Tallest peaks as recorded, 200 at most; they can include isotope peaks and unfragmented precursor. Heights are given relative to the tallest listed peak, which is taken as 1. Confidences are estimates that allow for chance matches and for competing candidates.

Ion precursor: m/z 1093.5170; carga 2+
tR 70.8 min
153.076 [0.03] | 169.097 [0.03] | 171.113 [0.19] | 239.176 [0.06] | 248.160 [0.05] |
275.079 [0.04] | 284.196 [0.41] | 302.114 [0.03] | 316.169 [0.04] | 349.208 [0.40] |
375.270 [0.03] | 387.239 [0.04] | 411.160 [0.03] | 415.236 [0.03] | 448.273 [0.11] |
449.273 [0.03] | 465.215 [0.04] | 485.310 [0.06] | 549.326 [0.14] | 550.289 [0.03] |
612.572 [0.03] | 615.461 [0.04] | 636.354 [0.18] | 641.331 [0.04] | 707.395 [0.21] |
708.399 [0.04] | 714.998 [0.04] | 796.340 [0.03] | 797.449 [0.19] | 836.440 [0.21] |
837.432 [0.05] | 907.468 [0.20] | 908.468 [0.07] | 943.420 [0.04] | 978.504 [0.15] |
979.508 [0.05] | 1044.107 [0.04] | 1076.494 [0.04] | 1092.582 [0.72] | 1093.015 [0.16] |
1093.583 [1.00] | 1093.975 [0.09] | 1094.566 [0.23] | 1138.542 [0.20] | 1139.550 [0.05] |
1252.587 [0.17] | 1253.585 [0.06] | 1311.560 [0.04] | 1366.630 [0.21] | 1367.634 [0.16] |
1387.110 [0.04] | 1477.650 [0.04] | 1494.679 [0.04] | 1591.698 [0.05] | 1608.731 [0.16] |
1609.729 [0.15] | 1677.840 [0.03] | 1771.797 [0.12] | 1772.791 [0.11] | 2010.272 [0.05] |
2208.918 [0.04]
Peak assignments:
| m/z | ion |
|---|---|
| 248.160 | y2+ +TK |
| 349.208 | y3+ +T |
| 448.273 | y4+ +V |
| 549.326 | y5+ +T |
| 636.354 | y6+ +S |
| 707.395 | y7+ +A |
| 836.440 | y8+ +E |
| 907.468 | y9+ +A |
| 978.504 | y10+ +A |
| 1138.542 | y11+ +C(cam) |
| 1252.587 | y12+ +N |
| 1366.630 | y13+ +N |
| 1494.679 | y14+ +Q |
| 1608.731 | y15+ +N |
| 1771.797 | y16+ +Y |
| 171.113 | b2+ +VA |
| 284.196 | b3+ +L |
| 415.236 | b4+ +M |
| 1477.650 | y14-NH3+ |
| 1591.698 | y15-NH3+ |
| 796.340 | y15-NH3++ |
| 943.420 | y17-NH3++ |
| 387.239 | a4+ |
| 275.079 | internal NC(cam) |
| 316.169 | internal ALM |
| 449.273 | y4+ iso1 |
| 708.399 | y7+ iso1 |
| 908.468 | y9+ iso1 |
| 979.508 | y10+ iso1 |
| 1139.550 | y11+ iso1 |
| 1253.585 | y12+ iso1 |
| 1367.634 | y13+ iso1 |
| 1609.729 | y15+ iso1 |
| 1772.791 | y16+ iso1 |
Peptide: VALMYNQNNC(cam)AAEASTVTTK
Probability: 0.99
Mods: carbamidomethylation on C10
Matched intensity: 57%
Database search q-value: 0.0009
Observed mass: 2185.019 Da
Specificity: one end was not made by the enzyme

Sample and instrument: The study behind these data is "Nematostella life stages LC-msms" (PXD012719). In terms of species, the sample is from Nematostella vectensis. Enzymatic digestion was performed using trypsin. Instrument and fragmentation method: Q Exactive, HCD.